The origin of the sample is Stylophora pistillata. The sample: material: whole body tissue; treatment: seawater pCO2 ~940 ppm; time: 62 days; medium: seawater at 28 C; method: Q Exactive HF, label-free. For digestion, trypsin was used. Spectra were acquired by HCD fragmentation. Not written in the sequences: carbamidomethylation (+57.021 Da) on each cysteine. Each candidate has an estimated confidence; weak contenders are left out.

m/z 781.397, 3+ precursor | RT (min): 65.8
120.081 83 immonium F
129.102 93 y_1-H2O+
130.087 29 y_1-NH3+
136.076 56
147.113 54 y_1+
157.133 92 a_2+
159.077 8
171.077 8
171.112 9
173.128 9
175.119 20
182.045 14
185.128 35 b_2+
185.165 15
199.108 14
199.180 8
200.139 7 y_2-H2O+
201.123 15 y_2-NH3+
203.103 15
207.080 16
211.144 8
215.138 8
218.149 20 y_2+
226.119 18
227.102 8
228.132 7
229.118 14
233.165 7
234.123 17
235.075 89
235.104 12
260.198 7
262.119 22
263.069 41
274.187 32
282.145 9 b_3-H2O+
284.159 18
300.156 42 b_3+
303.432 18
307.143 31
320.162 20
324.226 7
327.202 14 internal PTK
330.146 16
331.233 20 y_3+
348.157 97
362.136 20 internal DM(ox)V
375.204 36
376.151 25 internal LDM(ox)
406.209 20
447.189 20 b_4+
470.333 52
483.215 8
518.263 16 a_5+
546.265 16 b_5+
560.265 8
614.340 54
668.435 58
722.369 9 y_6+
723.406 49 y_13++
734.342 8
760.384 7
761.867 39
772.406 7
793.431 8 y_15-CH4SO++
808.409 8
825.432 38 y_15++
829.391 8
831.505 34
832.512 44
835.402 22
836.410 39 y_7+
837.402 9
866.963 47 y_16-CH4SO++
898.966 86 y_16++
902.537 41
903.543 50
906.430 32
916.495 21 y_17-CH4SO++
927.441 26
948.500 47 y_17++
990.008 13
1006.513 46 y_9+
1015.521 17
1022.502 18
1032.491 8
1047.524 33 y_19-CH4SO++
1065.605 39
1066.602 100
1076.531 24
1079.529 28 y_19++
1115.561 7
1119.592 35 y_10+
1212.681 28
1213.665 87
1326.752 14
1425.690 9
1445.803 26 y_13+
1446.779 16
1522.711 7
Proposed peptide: ALDM(ox)VFGM(ox)PTKLGINEFDLAK [99%]
Theoretical neutral mass: 2341.1698 Da; Explained intensity: 41%; Cleavages seen: 13 of 20; From protein: Putative flagellar-associated protein (M1T236); Taxon: Stylophora pistillata; Precursor neutral mass: 2341.169 Da; Order taken from the database: A1-L2, G7-M8, P9-K11, G13-I14, E16-D18